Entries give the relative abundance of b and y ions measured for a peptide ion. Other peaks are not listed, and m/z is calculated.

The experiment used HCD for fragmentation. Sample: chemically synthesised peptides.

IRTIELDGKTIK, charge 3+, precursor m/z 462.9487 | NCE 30
147.113 [35] y1
186.124 [3] b3^2+
270.192 [3] b2
273.684 [29] y5^2+
307.187 [12] b5^2+
331.198 [24] y6^2+
361.245 [9] y3
371.240 [9] b3
387.740 [15] y7^2+
484.324 [29] b4
546.361 [15] y5
564.325 [6] b10^2+
613.367 [100] b5
661.388 [74] y6
726.451 [9] b6
774.472 [12] y7
841.478 [12] b7

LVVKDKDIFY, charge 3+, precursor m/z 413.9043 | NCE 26
182.081 [100] y1
213.160 [36] b2
312.228 [2] b3
329.150 [15] y2
399.740 [4] b7^2+
456.282 [5] b8^2+
464.742 [11] y7^2+
514.277 [37] y8^2+
529.816 [5] b9^2+
563.811 [31] y9^2+
685.356 [3] y5
798.472 [11] b7
800.383 [8] y6
911.556 [4] b8
928.477 [11] y7
1027.546 [1] y8

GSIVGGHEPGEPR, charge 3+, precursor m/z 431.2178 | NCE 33
145.061 [6] b2
175.119 [7] y1
258.145 [6] b3
272.172 [73] y2
278.148 [4] y5^2+
411.199 [12] y7^2+
439.709 [6] y8^2+
458.236 [6] y4
468.220 [31] y9^2+
517.754 [29] y10^2+
555.289 [100] y5
574.296 [3] y11^2+
684.331 [20] y6
935.433 [4] y9

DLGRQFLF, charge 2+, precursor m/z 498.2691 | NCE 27
166.086 [88] y1
229.118 [11] b2
279.170 [17] y2
285.653 [2] b5^2+
286.140 [3] b3
359.188 [19] b6^2+
415.730 [7] b7^2+
442.241 [5] b4
570.299 [12] b5
717.368 [100] b6
767.420 [61] y6
830.452 [89] b7

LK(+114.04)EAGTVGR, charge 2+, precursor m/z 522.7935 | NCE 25
175.119 [2] y1
232.140 [7] y2
331.209 [4] y3
356.229 [26] b2
432.257 [3] y4
466.251 [31] y8^2+
485.272 [16] b3
489.278 [17] y5
556.309 [8] b4
560.315 [30] y6
613.330 [2] b5
689.358 [100] y7
714.378 [2] b6
813.446 [4] b7
931.496 [7] y8

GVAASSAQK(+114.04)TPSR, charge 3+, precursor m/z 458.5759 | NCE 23
157.097 [20] b2
228.134 [8] b3
299.171 [2] b4
351.698 [3] y5^2+
359.204 [16] y3
386.203 [1] b5
415.728 [2] y6^2+
451.246 [3] y7^2+
457.738 [1] b9^2+
460.251 [11] y4
494.762 [6] y8^2+
538.278 [23] y9^2+
573.797 [25] y10^2+
600.304 [11] b12^2+
609.315 [100] y11^2+
702.389 [6] y5
830.448 [5] y6
901.485 [3] y7
988.517 [1] y8
1075.549 [1] y9

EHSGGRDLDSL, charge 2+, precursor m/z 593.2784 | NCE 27
110.071 [2] immonium H
132.102 [4] y1
219.134 [12] y2
267.109 [56] b2
334.161 [2] y3
354.141 [7] b3
426.702 [2] b8^2+
484.215 [14] b9^2+
527.731 [16] b10^2+
528.757 [27] y10^2+
739.312 [2] b7
775.394 [5] y7
832.416 [27] y8
852.396 [2] b8
919.448 [100] y9
967.423 [5] b9
1054.455 [2] b10

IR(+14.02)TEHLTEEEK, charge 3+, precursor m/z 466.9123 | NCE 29
147.113 [24] y1
203.103 [3] y3^2+
276.155 [34] y2
318.148 [1] y5^2+
326.182 [100] b5^2+
374.690 [4] y6^2+
382.724 [28] b6^2+
405.198 [10] y3
433.248 [33] b7^2+
443.219 [12] y7^2+
497.769 [42] b8^2+
514.298 [52] b4
534.241 [17] y4
558.264 [4] y9^2+
562.291 [70] b9^2+
626.812 [26] b10^2+
635.288 [91] y5
651.357 [96] b5
748.372 [40] y6
764.441 [14] b6
865.489 [4] b7
994.532 [4] b8

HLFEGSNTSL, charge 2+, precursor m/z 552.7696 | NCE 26
110.071 [8] immonium H
132.102 [48] y1
219.134 [100] y2
251.150 [36] b2
320.182 [13] y3
393.182 [5] b7^2+
398.219 [10] b3
443.706 [49] b8^2+
487.222 [4] b9^2+
527.261 [19] b4
584.283 [12] b5
671.315 [27] b6
785.358 [70] b7
886.405 [80] b8
973.437 [30] b9